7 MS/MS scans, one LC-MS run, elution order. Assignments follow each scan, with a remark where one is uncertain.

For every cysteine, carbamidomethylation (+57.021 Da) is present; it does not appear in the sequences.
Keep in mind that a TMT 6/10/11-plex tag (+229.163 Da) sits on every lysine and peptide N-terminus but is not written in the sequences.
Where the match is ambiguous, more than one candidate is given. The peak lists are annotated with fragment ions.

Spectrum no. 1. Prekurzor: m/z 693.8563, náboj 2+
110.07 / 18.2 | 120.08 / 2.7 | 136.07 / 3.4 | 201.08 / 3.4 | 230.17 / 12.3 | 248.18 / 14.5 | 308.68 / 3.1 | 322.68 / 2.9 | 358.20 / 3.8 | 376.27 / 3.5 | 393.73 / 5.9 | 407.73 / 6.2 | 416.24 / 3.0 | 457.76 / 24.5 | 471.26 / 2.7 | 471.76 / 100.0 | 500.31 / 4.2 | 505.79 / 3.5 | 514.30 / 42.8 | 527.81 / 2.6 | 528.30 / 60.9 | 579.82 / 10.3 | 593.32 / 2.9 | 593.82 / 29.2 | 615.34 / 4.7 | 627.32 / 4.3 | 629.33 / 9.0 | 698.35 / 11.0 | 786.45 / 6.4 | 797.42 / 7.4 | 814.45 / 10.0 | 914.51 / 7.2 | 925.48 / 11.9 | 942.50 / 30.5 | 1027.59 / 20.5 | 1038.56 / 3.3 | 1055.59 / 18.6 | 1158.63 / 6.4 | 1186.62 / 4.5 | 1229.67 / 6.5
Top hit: unknown
Observed mass: 1385.698 Da

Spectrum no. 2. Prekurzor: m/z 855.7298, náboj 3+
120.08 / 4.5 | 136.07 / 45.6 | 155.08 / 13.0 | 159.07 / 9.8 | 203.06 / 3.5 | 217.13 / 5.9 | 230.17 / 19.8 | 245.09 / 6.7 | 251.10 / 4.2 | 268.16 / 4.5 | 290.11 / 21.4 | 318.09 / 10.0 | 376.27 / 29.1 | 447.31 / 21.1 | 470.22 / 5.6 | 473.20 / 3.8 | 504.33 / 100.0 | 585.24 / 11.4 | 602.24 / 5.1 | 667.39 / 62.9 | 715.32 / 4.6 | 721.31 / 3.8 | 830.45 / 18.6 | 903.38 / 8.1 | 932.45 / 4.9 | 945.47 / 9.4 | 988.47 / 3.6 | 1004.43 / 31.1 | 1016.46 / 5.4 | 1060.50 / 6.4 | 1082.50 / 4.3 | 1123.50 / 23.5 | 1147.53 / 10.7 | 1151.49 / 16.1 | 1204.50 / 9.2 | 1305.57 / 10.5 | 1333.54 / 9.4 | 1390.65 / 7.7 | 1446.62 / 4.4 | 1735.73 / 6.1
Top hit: none found
Observed mass: 2564.168 Da

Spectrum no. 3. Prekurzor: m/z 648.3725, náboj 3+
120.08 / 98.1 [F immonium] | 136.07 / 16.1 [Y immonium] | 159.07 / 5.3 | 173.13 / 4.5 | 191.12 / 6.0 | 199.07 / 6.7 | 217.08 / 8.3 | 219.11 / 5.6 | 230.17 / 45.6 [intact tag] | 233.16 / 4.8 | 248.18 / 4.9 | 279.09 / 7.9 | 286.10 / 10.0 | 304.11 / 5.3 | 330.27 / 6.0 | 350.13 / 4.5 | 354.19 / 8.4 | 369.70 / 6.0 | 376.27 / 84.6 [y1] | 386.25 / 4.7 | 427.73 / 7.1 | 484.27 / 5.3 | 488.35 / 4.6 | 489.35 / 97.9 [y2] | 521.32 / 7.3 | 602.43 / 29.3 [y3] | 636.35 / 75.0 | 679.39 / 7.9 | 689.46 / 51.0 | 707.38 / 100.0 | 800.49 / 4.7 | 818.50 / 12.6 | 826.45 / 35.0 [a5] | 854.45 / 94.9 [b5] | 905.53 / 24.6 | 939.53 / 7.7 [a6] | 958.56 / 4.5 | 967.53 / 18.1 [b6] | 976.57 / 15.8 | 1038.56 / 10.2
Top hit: VFNTYIPNYILK - likely
Observed mass: 1942.096 Da

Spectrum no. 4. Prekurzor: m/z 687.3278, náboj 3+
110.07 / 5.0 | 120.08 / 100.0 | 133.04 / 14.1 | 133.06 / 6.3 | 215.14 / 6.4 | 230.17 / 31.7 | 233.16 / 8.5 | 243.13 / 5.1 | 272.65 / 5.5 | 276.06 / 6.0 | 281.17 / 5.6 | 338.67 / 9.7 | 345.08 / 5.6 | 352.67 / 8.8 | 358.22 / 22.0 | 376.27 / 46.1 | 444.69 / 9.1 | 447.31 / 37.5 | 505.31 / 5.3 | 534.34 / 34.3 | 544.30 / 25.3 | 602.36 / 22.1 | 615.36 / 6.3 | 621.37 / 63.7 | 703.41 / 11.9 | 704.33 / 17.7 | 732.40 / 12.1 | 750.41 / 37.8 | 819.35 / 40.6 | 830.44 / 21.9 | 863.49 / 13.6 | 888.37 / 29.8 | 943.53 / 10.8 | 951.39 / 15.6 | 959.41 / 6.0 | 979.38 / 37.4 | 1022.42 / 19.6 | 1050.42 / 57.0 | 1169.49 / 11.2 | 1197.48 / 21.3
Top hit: unknown
Observed mass: 2058.962 Da

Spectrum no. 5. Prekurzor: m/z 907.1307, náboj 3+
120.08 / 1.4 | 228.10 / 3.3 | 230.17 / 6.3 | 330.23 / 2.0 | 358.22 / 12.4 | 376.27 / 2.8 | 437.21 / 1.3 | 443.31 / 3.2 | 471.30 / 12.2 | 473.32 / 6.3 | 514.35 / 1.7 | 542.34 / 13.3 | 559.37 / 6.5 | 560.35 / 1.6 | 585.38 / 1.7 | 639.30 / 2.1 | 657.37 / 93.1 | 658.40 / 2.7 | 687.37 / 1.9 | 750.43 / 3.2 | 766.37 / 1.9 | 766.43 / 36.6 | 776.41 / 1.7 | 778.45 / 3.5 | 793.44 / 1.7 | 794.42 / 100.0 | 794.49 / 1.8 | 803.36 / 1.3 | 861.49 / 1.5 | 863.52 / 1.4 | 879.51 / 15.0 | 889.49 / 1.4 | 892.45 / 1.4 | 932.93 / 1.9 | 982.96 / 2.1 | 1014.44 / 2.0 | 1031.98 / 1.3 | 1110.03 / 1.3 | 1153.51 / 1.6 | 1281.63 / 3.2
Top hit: unknown
Observed mass: 2718.370 Da

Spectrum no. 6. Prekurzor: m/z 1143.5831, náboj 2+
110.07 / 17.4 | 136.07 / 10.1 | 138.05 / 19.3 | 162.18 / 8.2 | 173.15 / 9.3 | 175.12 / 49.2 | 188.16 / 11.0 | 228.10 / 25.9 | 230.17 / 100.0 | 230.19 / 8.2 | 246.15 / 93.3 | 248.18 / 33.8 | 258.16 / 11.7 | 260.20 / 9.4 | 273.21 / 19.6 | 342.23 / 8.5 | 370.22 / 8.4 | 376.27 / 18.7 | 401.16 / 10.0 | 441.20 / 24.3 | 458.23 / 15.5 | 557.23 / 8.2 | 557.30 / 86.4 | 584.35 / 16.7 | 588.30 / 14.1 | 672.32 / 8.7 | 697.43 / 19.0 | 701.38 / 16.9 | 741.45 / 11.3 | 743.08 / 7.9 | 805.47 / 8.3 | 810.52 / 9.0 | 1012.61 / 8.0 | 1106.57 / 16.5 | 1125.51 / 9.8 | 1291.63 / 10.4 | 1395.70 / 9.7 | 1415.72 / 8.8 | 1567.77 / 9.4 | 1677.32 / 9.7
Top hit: not identified
Observed mass: 2285.152 Da

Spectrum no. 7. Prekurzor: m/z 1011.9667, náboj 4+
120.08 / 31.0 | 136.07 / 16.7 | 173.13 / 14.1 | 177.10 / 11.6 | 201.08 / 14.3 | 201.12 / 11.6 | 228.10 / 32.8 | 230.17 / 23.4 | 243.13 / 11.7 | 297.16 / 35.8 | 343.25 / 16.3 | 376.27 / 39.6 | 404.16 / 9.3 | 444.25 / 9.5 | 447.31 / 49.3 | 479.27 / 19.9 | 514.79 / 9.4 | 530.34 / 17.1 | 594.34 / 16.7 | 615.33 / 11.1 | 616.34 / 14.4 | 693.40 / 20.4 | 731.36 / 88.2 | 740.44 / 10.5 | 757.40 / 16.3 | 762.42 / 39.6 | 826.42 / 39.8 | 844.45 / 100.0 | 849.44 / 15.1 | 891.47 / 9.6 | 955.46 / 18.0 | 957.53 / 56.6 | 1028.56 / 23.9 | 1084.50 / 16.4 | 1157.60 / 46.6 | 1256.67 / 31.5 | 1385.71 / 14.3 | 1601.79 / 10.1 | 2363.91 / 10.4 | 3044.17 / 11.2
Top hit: not identified
Observed mass: 4043.838 Da

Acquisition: Species sampled: Mus musculus. Striatal proteins digested on S-Trap with trypsin/LysC, TMT 11-plex labelled, pooled, high-pH reversed-phase fractionated into 24 fractions; nanoLC on C18 with Orbitrap Exploris 240 plus FAIMS Pro (CV -45/-60), HCD MS/MS. Recorded for this sample: run type: fraction series; material: striatum; mixed conditions: vehicle + L-dopa and sitagliptin + L-dopa; fraction: fraction 07. The proteins were cleaved with trypsin. Instrument = Orbitrap Exploris 240; fragmentation = HCD.